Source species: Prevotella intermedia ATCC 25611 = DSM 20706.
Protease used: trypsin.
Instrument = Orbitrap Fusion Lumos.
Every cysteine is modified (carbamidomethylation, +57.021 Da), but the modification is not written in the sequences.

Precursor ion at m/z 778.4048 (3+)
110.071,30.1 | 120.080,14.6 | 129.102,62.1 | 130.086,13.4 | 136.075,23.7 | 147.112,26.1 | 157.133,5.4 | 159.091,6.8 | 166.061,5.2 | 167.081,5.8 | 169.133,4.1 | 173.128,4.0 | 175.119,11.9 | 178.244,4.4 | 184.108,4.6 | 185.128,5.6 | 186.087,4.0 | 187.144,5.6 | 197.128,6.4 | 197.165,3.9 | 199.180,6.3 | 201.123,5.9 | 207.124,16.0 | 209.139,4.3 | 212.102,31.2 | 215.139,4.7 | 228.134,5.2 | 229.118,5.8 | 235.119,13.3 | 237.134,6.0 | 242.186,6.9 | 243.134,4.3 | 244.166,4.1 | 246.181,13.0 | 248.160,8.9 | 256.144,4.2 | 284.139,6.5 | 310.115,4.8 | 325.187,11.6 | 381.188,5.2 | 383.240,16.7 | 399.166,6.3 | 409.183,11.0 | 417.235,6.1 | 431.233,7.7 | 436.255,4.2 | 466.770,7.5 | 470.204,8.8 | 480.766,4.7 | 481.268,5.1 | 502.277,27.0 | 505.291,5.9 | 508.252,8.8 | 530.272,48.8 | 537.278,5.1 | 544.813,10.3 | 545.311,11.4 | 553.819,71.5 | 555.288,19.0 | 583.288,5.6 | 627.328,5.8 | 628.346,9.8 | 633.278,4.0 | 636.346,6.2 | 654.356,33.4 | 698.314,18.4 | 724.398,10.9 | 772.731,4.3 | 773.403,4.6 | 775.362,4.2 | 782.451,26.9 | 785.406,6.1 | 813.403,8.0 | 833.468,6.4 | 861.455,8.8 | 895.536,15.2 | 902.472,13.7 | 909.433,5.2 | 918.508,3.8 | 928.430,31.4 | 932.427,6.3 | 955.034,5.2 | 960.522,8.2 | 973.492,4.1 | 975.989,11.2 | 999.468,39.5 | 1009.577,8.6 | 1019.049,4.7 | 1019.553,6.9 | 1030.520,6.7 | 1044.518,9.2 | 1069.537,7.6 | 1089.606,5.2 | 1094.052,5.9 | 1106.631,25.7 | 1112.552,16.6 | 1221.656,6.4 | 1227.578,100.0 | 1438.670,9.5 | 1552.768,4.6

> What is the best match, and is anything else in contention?
(pyro)-QLAPHPWDALDPNLKVGDHVK
Confidence in the match: 99%

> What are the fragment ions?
{"147.11": "y1", "246.18": "y2", "383.24": "y3", "555.29": "y5", "654.36": "y6", "782.45": "y7", "895.54": "y8", "1009.58": "y9", "505.29": "y9++", "1106.63": "y10", "553.82": "y10++", "1221.66": "y11", "902.47": "y16++", "530.27": "b5", "627.33": "b6", "813.40": "b7", "928.43": "b8", "999.47": "b9", "1112.55": "b10", "1227.58": "b11", "1438.67": "b13", "975.99": "b18++", "1044.52": "b19++", "1094.05": "b20++", "129.10": "y1-H2O", "130.09": "y1-NH3", "537.28": "y5-H2O", "636.35": "y6-H2O", "1089.61": "y10-NH3", "544.81": "y10-H2O++", "545.31": "y10-NH3++", "197.13": "a2", "502.28": "a5", "785.41": "a7", "772.73": "precursor-NH3+++", "157.13": "internal LA-CO", "184.11": "internal PN-CO", "185.13": "internal LA", "201.12": "internal LD-CO", "207.12": "internal PH-CO", "209.14": "internal HV-CO", "212.10": "internal PN", "228.13": "internal NL", "229.12": "internal LD", "235.12": "internal PH", "237.13": "internal HV", "242.19": "internal LK", "256.14": "internal PW-CO", "284.14": "internal PW", "310.12": "internal GDH", "325.19": "internal PNL", "399.17": "internal PWD", "409.18": "internal VGDH", "470.20": "internal PWDA", "583.29": "internal PWDAL", "633.28": "internal PHPWD", "698.31": "internal PWDALD", "110.07": "imm H", "159.09": "imm W"}

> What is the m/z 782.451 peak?
m/z: 782.451 | Ion: y7 | Description: the last 7 residues (KVGDHVK), charge 1+

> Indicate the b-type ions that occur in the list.
b5, b6, b7, b8, b9, b10, b11, b13, b18, b19 and b20.

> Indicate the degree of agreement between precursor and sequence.
Referenced to the computed m/z of 778.4061, the error is -1.6 ppm.

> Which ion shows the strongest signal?
That peak, m/z 1227.578, is b11: the first 11 residues (QLAPHPWDALD), charge 1+.